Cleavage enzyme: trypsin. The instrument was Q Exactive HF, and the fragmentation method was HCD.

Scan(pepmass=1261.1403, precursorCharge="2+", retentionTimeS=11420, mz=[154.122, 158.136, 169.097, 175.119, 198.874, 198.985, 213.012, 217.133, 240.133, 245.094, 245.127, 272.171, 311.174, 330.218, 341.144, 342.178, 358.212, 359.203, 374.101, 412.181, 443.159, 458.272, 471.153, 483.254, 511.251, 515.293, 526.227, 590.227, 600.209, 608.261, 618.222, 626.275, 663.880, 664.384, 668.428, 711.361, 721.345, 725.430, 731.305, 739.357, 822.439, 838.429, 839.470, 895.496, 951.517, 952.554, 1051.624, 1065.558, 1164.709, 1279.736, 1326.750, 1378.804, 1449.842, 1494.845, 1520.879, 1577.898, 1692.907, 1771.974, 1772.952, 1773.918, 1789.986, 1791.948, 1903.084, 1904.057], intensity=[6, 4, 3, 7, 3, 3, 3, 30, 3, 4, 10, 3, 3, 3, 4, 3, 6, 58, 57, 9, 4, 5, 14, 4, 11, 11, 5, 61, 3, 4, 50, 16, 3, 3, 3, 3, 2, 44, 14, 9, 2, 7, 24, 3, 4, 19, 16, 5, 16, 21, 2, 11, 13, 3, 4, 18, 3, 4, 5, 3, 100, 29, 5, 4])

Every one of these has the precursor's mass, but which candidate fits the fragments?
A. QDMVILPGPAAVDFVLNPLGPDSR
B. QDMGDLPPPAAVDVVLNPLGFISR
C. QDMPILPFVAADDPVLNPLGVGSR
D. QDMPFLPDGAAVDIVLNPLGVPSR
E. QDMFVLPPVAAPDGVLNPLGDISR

D
Counting the matched b and y ions gives 1 for A, 1 for B, 1 for C, 16 for D and 1 for E.

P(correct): 0.90
Peak assignments:
ion	m/z
y1	175.119
y2-NH3	245.127
internal PDGA	341.144
y3-NH3	342.178
internal PFL	358.212
y3	359.203
internal PDGAA	412.181
y4	458.272
internal PDGAAV	511.251
y5	515.293
y7	725.430
y8-NH3	822.439
y8	839.470
y18++	895.496
y9	952.554
y10	1051.624
y11	1164.709
y12	1279.736
y13	1378.804
y14	1449.842
y15	1520.879
y16	1577.898
y18-H2O	1771.974
y18-NH3	1772.952
y18	1789.986